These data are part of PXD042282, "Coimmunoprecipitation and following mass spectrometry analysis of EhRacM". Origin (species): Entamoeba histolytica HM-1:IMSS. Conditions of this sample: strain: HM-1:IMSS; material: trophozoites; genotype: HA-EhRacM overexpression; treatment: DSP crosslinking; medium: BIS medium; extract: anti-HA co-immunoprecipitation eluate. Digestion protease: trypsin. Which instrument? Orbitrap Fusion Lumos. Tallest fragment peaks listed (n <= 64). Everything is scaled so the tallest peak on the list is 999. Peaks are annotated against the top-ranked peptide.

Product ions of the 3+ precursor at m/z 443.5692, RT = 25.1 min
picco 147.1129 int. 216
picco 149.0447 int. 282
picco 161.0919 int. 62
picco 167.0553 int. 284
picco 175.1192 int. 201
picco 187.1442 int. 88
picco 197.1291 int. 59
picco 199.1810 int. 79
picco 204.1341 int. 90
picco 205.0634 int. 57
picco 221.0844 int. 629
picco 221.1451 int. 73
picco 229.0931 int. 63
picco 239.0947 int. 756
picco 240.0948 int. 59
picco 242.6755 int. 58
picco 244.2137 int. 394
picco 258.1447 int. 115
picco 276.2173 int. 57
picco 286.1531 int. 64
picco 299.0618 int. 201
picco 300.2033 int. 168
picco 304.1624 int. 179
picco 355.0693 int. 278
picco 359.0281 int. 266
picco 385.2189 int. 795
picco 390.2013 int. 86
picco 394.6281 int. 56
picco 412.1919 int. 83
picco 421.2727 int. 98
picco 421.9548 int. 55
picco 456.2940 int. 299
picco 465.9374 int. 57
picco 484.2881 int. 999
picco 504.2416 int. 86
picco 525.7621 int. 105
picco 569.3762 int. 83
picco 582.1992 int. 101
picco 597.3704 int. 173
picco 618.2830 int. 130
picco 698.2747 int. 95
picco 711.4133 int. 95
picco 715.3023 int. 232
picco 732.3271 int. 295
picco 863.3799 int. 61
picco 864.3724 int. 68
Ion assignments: 147.1129 [y1 +K]; 390.2013 [y3 +NE]; 504.2416 [y4 +N]; 618.2830 [y5 +N]; 732.3271 [y6 +N]; 385.2189 [b3 +RVE]; 484.2881 [b4 +V]; 597.3704 [b5 +L]; 711.4133 [b6 +N]; 258.1447 [y2-18]; 715.3023 [y6-17]; 456.2940 [a4]; 569.3762 [a5]
Interpretation: RVEVLNNNNEK
Estimated probability: 0.99
Elemental formula: C54H93N19O20 | Theoretical neutral mass: 1327.6844 Da | Explained intensity: 41% | Bonds covered: 7 of 10 | Species: Entamoeba histolytica | Observed mass: 1327.686 Da | Residues whose order the peaks leave open: R1-E3, N9-E10